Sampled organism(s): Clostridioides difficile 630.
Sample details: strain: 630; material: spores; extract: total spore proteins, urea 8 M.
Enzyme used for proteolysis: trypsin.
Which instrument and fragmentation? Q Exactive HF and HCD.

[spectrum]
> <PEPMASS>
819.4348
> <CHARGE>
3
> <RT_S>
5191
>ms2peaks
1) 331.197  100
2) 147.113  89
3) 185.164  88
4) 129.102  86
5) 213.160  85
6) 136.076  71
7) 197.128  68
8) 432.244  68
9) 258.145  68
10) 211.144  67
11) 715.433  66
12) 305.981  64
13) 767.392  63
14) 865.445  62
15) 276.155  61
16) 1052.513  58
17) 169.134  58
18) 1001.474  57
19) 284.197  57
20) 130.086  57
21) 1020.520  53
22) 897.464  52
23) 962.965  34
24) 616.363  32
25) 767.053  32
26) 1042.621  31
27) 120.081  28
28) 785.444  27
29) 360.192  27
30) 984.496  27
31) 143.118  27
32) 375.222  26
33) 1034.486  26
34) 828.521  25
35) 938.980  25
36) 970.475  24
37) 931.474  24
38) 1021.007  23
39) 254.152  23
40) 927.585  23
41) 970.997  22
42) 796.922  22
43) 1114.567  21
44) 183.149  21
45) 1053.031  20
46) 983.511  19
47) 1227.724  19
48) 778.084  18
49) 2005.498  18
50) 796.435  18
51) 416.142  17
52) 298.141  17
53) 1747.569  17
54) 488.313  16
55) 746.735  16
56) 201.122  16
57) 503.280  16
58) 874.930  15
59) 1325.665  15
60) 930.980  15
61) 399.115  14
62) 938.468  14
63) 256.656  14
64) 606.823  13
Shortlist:
1. IVAVESSDEAIDNADVIVLATPSK (confidence 0.60)
2. IVAVESSDEAINNADVIVLATPSK as its M+1 isotope (confidence 0.30)
Neutral mass: 2455.283 Da
Explained peaks (top candidate):
129.10 y1-18
130.09 y1-17
147.11 y1
185.16 a2
213.16 b2
284.20 b3
331.20 y3
416.14 internal DNAD
432.24 y4
503.28 y5
616.36 y6
715.43 y7
828.52 y8
927.59 y9
1001.47 b10
1042.62 y10
1114.57 b11